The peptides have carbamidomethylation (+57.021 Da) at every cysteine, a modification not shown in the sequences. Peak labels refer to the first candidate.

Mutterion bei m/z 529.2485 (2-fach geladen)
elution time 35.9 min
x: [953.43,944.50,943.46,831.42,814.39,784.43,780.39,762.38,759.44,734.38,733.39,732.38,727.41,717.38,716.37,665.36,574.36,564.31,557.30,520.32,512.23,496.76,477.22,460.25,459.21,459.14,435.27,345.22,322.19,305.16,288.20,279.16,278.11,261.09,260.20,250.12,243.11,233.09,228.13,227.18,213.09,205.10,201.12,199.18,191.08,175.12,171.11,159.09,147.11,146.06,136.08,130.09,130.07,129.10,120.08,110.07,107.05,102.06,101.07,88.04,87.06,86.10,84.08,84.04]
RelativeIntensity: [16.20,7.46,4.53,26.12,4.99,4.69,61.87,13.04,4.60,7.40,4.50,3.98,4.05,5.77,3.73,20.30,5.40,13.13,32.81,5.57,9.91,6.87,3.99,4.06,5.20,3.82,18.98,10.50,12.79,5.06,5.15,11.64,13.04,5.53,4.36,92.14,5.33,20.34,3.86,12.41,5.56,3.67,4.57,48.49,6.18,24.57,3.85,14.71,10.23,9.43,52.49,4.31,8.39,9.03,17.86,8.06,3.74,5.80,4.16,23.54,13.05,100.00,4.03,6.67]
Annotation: 86.10 -> L/I immonium, 250.12 -> a2, 780.39 -> y6, 136.08 -> Y immonium, 175.12 -> y1, 665.36 -> y5, 435.27 -> y3, 120.08 -> F immonium, 564.31 -> y4, 87.06 -> a1, 278.11 -> b2, 762.38 -> y6-H2O, 322.19 -> y2, 84.04 -> E-H2O immonium, 102.06 -> E immonium, 261.09 -> b2-NH3, 459.21 -> internal S[Formyl]TEL, 305.16 -> y2-NH3, 943.46 -> y7
Peptide: NYS[Formyl]TELFR
ID confidence: probable, 90%
Modifications: formylation on S3 | Formula: C47H68N12O16 | Matched intensity: 54% | Backbone bonds with an ion: 7 of 7 | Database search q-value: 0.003 | Species: Psylliodes chrysocephalus | Stretches of unproven order: none

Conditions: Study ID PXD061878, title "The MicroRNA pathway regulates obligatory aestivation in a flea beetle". The sample under study is from Psylliodes chrysocephalus. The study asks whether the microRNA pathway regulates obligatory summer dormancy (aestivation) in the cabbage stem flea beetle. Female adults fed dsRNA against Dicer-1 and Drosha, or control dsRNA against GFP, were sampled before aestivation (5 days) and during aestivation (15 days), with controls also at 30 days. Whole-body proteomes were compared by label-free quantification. Experimental condition: material: whole body, adult females (pool of 4). The peptides result from digestion with trypsin. The measurements used Q Exactive as the mass spectrometer and HCD for fragmentation.